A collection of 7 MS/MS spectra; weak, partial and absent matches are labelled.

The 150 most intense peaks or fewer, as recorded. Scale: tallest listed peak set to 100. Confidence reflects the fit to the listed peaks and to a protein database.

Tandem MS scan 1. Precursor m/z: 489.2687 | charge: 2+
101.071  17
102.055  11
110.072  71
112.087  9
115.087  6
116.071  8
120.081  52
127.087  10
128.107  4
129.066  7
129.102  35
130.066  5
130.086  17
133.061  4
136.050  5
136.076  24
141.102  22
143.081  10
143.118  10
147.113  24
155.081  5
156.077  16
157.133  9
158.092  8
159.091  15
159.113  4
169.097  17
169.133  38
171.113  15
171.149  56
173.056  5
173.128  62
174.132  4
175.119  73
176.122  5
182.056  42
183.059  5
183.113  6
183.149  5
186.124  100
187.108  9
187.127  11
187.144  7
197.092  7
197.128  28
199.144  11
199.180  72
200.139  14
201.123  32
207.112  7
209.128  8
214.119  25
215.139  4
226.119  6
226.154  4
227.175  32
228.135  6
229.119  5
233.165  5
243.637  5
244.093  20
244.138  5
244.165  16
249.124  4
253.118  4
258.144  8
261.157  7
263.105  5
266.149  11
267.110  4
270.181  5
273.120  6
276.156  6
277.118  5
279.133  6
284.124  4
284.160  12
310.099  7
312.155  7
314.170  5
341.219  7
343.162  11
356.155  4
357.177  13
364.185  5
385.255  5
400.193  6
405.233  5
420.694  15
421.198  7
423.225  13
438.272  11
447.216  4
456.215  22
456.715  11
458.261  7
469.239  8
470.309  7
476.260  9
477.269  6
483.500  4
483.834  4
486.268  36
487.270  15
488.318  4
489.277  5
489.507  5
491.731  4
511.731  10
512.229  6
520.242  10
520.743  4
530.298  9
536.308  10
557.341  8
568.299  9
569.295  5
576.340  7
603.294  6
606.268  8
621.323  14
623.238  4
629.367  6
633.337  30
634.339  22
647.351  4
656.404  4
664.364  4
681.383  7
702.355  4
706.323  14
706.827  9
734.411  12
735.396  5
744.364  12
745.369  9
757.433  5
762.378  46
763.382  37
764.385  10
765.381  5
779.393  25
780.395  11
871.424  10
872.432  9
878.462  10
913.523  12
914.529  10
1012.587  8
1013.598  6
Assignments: 147.113: y1 | 276.156: y2 | 423.225: y3 | 536.308: y4 | 664.364: y5 | 779.393: y6 | 878.462: y7 | 199.144: b2 | 314.170: b3 | 129.102: y1-H2O | 130.086: y1-NH3 | 258.144: y2-H2O | 171.149: a2 | 101.071: imm Q | 102.055: imm E | 120.081: imm F | 780.395: y6 13C
Matches:
* VVN(deam)QLFEK (80%)
* VVNQ(deam)LFEK (10%)

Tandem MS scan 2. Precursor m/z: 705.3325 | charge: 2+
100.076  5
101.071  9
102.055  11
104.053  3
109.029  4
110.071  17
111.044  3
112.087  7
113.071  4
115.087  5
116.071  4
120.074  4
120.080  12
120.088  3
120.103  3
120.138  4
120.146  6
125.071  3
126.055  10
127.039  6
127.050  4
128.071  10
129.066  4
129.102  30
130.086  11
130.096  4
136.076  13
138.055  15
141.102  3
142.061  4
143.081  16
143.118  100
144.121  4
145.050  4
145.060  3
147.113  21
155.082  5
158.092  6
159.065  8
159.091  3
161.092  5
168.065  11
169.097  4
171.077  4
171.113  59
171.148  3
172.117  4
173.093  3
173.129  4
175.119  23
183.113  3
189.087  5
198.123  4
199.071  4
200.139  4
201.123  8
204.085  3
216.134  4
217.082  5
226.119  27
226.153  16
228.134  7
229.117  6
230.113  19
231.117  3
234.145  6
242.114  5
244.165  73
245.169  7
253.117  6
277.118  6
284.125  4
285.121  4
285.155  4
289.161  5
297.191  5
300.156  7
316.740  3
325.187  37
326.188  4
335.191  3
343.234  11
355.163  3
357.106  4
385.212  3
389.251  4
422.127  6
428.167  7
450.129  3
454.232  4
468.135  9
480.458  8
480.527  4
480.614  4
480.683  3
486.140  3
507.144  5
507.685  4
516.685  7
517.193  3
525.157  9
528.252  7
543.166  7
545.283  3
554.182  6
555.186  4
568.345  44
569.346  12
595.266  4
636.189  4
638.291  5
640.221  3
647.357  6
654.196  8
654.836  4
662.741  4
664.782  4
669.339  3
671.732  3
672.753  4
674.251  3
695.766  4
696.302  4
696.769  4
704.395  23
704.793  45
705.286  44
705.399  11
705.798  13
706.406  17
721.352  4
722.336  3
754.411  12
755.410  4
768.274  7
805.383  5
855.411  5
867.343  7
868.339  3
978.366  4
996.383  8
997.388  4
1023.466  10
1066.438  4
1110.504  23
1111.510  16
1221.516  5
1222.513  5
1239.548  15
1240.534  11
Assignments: 147.113: y1 | 244.165: y2 | 343.234: y3 | 568.345: y5 | 754.411: y7 | 1023.466: y10 | 1110.504: y11 | 1239.548: y12 | 171.113: b2 | 300.156: b3 | 129.102: y1-H2O | 130.086: y1-NH3 | 226.153: y2-H2O | 143.118: a2 | 284.125: int(GEP) | 325.187: int(PQV) | 355.163: int(EPQ) | 357.106: int(SN(-nh3)GD) | 454.232: int(EPQV) | 101.071: imm Q | 102.055: imm E | 144.121: a2 13C | 172.117: b2 13C | 245.169: y2 13C | 326.188: int(PQV) 13C | 569.346: y5 13C | 755.410: y7 13C | 1111.510: y11 13C
Matches:
* AVESN(-nh3)GDGEPQVPK (70%)

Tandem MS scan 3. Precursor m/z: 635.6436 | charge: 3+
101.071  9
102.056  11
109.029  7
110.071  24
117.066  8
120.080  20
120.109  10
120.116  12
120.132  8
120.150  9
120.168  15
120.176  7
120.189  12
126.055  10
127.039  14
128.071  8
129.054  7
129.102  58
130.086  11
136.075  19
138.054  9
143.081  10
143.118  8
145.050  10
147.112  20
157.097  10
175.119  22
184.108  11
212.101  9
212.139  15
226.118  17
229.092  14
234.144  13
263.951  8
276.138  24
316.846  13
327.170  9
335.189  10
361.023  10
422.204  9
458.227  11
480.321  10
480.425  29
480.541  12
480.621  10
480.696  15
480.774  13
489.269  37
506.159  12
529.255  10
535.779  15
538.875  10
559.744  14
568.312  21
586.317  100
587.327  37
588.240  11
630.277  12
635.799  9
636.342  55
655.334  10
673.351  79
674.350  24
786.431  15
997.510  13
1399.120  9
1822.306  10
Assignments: 147.112: y1 | 234.144: y2 | 335.189: y3 | 489.269: y5 | 586.317: y6 | 673.351: y7 | 786.431: y8 | 276.138: b2 | 559.744: b10++ | 129.102: y1-H2O | 130.086: y1-NH3 | 568.312: y6-H2O | 655.334: y7-H2O | 997.510: y10-NH3 | 212.139: b2-CH4SO | 101.071: imm Q | 674.350: y7 13C
Matches:
* M(ox)KPQTSSNNNLSPPGTSK as its M+1 isotope (90%)

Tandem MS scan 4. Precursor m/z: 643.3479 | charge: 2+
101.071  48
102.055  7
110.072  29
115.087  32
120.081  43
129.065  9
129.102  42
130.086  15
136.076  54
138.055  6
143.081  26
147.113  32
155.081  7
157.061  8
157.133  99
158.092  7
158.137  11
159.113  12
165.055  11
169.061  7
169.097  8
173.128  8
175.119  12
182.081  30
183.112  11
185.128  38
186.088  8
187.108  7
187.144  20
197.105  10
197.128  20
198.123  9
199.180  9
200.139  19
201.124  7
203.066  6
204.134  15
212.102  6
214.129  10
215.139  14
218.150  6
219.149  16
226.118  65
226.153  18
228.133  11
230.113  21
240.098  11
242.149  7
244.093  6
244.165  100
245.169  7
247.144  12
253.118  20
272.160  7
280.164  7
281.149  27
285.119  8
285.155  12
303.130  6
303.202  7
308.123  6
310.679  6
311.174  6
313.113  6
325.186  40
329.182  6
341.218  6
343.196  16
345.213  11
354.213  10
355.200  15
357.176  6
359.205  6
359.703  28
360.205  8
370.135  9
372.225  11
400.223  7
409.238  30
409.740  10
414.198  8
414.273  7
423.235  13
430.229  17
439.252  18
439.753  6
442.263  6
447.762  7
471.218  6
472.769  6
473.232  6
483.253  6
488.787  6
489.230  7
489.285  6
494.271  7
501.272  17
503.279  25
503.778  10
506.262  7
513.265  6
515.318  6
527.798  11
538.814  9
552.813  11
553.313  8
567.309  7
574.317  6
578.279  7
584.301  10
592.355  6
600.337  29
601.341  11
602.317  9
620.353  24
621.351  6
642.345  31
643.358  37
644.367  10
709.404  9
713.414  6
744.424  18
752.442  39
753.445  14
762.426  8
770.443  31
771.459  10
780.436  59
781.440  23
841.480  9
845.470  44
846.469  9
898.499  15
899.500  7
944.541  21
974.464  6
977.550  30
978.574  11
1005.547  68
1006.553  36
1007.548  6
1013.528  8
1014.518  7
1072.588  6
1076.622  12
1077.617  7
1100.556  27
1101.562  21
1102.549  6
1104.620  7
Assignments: 147.113: y1 | 244.165: y2 | 372.225: y3 | 501.272: y4 | 600.337: y5 | 713.414: y6 | 770.443: y7 | 841.480: y8 | 898.499: y9 | 1013.528: y10 | 1100.556: y11 | 185.128: b2 | 272.160: b3 | 129.102: y1-H2O | 130.086: y1-NH3 | 226.153: y2-H2O | 354.213: y3-H2O | 355.200: y3-NH3 | 483.253: y4-H2O | 157.133: a2 | 186.088: int(GAG) | 242.149: int(AGI) | 244.093: int(N(deam)GA) | 341.218: int(AGIV) | 357.176: int(VEQ) | 101.071: imm Q | 102.055: imm E | 158.137: a2 13C | 245.169: y2 13C | 601.341: y5 13C | 899.500: y9 13C | 1101.562: y11 13C
Matches:
* AISN(deam)GAGIVEQPK as its M+1 isotope (90%)

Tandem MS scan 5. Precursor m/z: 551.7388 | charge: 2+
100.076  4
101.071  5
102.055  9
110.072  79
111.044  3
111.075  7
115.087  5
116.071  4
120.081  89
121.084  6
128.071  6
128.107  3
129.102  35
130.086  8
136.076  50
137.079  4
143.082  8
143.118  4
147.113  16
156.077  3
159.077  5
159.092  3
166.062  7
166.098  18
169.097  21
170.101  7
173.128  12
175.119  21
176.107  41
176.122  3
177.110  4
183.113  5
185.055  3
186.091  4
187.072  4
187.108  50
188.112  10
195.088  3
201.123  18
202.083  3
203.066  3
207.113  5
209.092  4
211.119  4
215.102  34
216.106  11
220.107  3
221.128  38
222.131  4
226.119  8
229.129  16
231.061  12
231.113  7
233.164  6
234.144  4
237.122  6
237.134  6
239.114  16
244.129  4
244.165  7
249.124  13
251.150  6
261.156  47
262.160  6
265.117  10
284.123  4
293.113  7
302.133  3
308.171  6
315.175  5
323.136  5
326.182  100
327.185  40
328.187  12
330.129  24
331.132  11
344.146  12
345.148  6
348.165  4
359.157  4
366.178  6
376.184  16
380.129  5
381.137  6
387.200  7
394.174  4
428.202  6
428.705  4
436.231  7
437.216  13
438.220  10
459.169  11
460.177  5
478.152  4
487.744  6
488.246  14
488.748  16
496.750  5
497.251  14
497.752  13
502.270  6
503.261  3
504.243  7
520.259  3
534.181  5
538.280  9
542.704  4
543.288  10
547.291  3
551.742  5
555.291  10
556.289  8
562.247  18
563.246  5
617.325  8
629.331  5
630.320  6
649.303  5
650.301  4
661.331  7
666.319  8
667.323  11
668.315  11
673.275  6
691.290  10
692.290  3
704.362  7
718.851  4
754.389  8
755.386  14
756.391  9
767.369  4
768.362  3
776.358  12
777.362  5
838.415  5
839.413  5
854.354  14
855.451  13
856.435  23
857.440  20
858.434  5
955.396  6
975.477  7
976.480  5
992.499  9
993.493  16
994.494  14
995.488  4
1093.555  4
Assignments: 147.113: y1 | 261.156: y2 | 376.184: y3 | 562.247: y5 | 691.290: y6 | 854.354: y7 | 955.396: y8 | 249.124: b2 | 129.102: y1-H2O | 130.086: y1-NH3 | 244.129: y2-NH3 | 359.157: y3-NH3 | 673.275: y6-H2O | 231.113: b2-H2O | 394.174: b3-H2O | 221.128: a2 | 551.742: precursor++ | 102.055: imm E | 120.081: imm F | 136.076: imm Y | 121.084: imm F 13C | 137.079: imm Y 13C | 222.131: a2 13C | 262.160: y2 13C | 563.246: y5 13C | 692.290: y6 13C
Matches:
* FTYEGEN(deam)NK (95%)

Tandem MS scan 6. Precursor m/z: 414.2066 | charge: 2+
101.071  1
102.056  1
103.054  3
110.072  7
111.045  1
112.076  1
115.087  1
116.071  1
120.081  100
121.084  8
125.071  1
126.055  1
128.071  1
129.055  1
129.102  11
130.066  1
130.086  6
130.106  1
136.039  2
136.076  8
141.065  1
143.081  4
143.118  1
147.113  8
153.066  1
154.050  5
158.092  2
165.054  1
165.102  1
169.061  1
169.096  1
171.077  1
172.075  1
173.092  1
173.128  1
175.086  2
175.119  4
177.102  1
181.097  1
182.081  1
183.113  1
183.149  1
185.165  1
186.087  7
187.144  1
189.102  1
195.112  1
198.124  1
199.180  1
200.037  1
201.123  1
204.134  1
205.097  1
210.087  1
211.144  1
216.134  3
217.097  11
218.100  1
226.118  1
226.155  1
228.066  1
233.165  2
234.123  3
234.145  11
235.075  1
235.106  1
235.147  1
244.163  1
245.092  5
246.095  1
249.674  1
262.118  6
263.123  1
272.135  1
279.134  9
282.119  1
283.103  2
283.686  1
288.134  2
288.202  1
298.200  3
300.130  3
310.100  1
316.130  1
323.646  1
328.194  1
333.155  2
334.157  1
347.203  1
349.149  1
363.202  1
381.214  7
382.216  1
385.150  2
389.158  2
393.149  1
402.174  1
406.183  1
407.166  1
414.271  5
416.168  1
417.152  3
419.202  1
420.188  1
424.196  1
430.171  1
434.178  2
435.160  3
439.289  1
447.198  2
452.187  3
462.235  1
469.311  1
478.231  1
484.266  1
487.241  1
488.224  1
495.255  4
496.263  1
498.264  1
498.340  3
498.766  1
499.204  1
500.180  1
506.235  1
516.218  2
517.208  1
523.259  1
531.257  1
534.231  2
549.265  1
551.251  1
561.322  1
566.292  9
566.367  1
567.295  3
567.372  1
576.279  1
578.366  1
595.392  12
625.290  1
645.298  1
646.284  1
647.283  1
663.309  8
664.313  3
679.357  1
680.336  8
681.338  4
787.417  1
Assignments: 147.113: y1 | 234.145: y2 | 381.214: y3 | 495.255: y4 | 566.292: y5 | 680.336: y6 | 262.118: b2 | 333.155: b3 | 447.198: b4 | 129.102: y1-H2O | 130.086: y1-NH3 | 216.134: y2-H2O | 363.202: y3-H2O | 478.231: y4-NH3 | 549.265: y5-NH3 | 663.309: y6-NH3 | 245.092: b2-NH3 | 316.130: b3-NH3 | 430.171: b4-NH3 | 234.123: a2 | 419.202: a4 | 158.092: int(NA-CO) | 186.087: int(NA) | 217.097: int(FS-H2O) | 235.106: int(FS) | 300.130: int(NAN) | 349.149: int(NFS) | 420.188: int(ANFS) | 120.081: imm F | 121.084: imm F 13C | 130.106: y1-H2O 13C | 218.100: int(FS-H2O) 13C | 235.147: y2 13C | 246.095: b2-NH3 13C | 263.123: b2 13C | 334.157: b3 13C | 382.216: y3 13C | 496.263: y4 13C | 567.295: y5 13C | 664.313: y6-NH3 13C | 681.338: y6 13C
Matches:
* FNANFSK (99%)

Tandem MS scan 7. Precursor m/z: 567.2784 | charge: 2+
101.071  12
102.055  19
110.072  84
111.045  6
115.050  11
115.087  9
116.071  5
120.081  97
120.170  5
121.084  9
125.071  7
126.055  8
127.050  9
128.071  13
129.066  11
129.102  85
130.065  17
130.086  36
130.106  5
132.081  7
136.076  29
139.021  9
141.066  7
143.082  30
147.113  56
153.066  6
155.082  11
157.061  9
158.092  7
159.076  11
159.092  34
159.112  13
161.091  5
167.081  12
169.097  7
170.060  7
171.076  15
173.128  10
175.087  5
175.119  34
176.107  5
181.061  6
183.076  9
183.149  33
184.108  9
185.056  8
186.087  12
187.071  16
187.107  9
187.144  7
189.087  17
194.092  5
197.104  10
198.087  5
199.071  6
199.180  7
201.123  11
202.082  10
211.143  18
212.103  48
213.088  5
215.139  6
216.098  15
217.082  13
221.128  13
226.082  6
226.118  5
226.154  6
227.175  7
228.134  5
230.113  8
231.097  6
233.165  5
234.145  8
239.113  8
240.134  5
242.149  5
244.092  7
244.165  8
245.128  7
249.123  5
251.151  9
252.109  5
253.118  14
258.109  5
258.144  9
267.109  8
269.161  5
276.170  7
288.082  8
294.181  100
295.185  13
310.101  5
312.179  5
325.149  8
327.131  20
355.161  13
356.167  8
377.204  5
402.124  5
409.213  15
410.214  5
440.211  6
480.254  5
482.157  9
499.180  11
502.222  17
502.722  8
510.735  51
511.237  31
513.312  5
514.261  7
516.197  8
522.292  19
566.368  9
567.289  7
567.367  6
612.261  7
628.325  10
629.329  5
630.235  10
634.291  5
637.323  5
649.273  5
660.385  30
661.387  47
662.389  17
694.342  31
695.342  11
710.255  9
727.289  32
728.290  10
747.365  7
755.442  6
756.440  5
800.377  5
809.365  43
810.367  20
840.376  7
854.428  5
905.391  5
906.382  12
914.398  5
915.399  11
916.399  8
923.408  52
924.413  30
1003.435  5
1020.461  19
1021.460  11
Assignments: 147.113: y1 | 294.181: y2 | 409.213: y3 | 522.292: y4 | 637.323: y5 | 694.342: y6 | 809.365: y7 | 923.408: y8 | 1020.461: y9 | 510.735: y9++ | 211.143: b2 | 440.211: b4 | 612.261: b6 | 840.376: b8 | 129.102: y1-H2O | 130.086: y1-NH3 | 276.170: y2-H2O | 905.391: y8-H2O | 906.382: y8-NH3 | 1003.435: y9-NH3 | 502.222: y9-NH3++ | 183.149: a2 | 288.082: int(N(deam)GD) | 327.131: int(PNN(deam)) | 402.124: int(NN(deam)GD) | 499.180: int(PNN(deam)GD) | 120.081: imm F | 121.084: imm F 13C | 130.106: y1-H2O 13C | 295.185: y2 13C | 410.214: y3 13C | 502.722: y9-NH3++ 13C | 511.237: y9++ 13C | 695.342: y6 13C | 810.367: y7 13C | 924.413: y8 13C | 1021.460: y9 13C
Matches:
* IPNN(deam)GDLDFK (98%)

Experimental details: Derived from Drosophila melanogaster. The proteins had been digested by trypsin. Instrument: Q Exactive; fragmentation: HCD.